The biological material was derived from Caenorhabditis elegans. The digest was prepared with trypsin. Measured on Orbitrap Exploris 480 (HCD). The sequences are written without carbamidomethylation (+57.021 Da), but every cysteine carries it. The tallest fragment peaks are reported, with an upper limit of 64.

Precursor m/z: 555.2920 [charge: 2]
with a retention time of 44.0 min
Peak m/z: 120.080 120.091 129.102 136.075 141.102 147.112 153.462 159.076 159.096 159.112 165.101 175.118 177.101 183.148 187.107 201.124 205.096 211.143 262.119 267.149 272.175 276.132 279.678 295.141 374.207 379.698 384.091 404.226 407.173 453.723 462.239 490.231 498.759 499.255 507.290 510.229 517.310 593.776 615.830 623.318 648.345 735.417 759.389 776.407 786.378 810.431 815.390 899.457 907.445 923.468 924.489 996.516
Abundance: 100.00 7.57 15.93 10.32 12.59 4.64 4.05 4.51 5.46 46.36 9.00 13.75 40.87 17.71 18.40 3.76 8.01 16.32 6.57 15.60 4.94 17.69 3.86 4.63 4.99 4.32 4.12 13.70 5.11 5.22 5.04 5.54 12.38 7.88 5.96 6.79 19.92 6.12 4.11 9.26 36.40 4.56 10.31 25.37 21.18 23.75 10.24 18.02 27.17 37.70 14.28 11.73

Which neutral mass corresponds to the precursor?
The m/z less the proton mass (1.00728), all multiplied by 2, is 1108.569 Da.

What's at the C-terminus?
Arginine [R].

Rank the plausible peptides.
1. SVFQMITQR [0.99]

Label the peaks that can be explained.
{"175.12": "y1", "404.23": "y3", "517.31": "y4", "648.35": "y5", "776.41": "y6", "923.47": "y7", "187.11": "b2", "462.24": "b4", "759.39": "y6-NH3", "379.70": "y6-H2O++", "453.72": "y7-NH3++", "159.11": "a2", "276.13": "int. FQ", "407.17": "int. FQM", "120.08": "imm F"}

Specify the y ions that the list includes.
y1, y3, y4, y5, y6 and y7.

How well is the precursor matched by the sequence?
The calculated m/z is 555.2922, so the error is -0.4 ppm.